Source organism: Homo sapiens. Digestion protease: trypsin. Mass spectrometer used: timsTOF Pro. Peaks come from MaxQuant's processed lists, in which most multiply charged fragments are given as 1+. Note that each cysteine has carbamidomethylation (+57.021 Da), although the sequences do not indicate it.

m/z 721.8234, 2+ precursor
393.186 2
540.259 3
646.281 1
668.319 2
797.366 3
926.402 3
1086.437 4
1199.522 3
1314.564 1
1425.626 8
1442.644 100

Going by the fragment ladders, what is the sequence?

The neutral mass calculated from the precursor m/z 721.8234 and charge 2+ is 1441.632 Da.

y ions in order from the C-terminus, measured from water plus a proton (19.018):
y? 393.186: +374.168 = a gap of unknown composition
y? 540.259: +147.073 = F
y? 668.319: +128.060 = Q
y? 797.366: +129.047 = E
y? 926.402: +129.036 = E
y? 1086.437: +160.035 = C(+57.02)
y? 1199.522: +113.085 = L/I
y? 1314.564: +115.042 = D
Delta mass, final y ion to intact peptide (MH+): 128.08 = K

These singly charged ions give only part of the sequence: KDLCEEQF[gap 374.168]. I and L are not distinguished.

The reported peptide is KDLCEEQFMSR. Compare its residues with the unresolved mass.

The gap of 374.168 is MSR, calculated 374.174.
Total: 1441.633 Da calculated, 1441.632 Da from the precursor.

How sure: 99%
Ion assignments: y3 393.186 | y4 540.259 | b5 646.281 | y5 668.319 | y6 797.366 | y7 926.402 | y8 1086.437 | y9 1199.522 | y10 1314.564 | p 1442.644